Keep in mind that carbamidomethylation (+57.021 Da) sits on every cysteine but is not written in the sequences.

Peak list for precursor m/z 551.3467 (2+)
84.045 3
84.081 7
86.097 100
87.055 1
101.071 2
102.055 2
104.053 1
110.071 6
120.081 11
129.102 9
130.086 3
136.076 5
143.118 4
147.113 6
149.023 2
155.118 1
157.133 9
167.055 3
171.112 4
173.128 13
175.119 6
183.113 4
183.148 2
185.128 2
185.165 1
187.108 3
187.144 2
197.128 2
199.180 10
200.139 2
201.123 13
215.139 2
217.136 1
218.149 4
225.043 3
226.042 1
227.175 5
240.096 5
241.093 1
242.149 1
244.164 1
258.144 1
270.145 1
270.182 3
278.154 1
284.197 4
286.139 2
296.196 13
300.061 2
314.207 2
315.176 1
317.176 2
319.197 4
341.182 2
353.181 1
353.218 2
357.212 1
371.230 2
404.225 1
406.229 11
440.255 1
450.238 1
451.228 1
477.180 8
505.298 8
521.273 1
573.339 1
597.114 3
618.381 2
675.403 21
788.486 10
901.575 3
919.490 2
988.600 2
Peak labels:
147.113: y1
218.149: y2
319.197: y3
406.229: y4
505.298: y5
618.381: y6
675.403: y7
788.486: y8
901.575: y9
988.600: y10
201.123: b2
314.207: b3
129.102: y1-H2O
130.086: y1-NH3
200.139: y2-H2O
183.113: b2-H2O
296.196: b3-H2O
173.128: a2
143.118: internal LG-CO
171.112: internal LG
187.108: internal VS
199.180: internal LL-CO
227.175: internal LL
270.182: internal GIV
284.197: internal LLG
357.212: internal GIVS
371.230: internal SLLG
84.081: immonium K-NH3
86.097: immonium L/I
ID: LSLLGIVSTAK 0.99
Elemental formula: C50H92N12O15
Error: -1.5 ppm
Share of listed intensity explained: 71%
Backbone bonds with an ion: 10 of 10
Protein: Putative amidase (A0A3Q0KBP6)
Neutral mass: 1100.679 Da
Probable co-eluting peptide: AIGDLIATAMK, 2+, precursor 552.31. Ions: b2 185.128, b3 242.149, y2 278.154, y4 450.238, y5 521.273, y9 919.490

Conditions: The sample is from Schistosoma mansoni. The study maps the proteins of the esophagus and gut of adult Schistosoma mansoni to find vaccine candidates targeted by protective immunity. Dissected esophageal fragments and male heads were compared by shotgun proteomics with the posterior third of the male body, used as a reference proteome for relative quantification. Experimental condition: material: male head; time: adult, 45 days after mouse infection; sex: male. Protease: trypsin.